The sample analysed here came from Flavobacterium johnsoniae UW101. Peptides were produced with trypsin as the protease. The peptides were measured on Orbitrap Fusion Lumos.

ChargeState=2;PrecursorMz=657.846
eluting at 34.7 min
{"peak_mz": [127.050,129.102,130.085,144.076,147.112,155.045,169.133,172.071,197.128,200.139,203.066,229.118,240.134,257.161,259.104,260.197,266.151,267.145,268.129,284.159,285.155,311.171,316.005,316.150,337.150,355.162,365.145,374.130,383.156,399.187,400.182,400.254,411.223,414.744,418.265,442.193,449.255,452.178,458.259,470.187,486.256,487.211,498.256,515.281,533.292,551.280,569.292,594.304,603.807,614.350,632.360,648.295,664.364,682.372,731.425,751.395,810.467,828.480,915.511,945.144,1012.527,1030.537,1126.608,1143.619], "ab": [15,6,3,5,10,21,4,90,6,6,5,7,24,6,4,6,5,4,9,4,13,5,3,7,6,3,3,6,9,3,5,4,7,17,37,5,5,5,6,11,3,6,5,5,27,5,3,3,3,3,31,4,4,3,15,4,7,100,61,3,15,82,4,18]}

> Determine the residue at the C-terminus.
It is lysine (K).

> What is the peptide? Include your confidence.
{"GNLDSPVVDGTLK": 0.99}

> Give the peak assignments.
y1-H2O	129.102
y1-NH3	130.085
a2	144.076
y1	147.112
b2-NH3	155.045
int(PV-CO)	169.133
b2	172.071
int(PV)	197.128
int(DS)	203.066
int(LD)	229.118
a3	257.161
y2	260.197
int(SPV-H2O)	266.151
b3-H2O	267.145
b3-NH3	268.129
int(SPV)	284.159
b3	285.155
int(LDS)	316.150
b4-NH3	383.156
int(DSPV)	399.187
b4	400.182
y4-H2O	400.254
int(PVVD)	411.223
y8(2+)	414.744
y4	418.265
y9-H2O(2+)	449.255
y9(2+)	458.259
b5-NH3	470.187
b5	487.211
y5-H2O	515.281
y5	533.292
int(PVVDGT)	569.292
y6-H2O	614.350
y6	632.360
y7	731.425
y8-H2O	810.467
y8	828.480
y9	915.511
y10-H2O	1012.527
y10	1030.537
y11	1143.619

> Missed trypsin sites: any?
It has none.

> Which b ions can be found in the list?
b2, b3, b4 and b5.

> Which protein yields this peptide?
Translocation and assembly module TamB C-terminal domain-containing protein (Fjoh_1899, A5FIP0), residues 1247 to 1259.

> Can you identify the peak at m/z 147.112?
The ion y1 accounts for m/z 147.112: the last residue (K), charge 1+.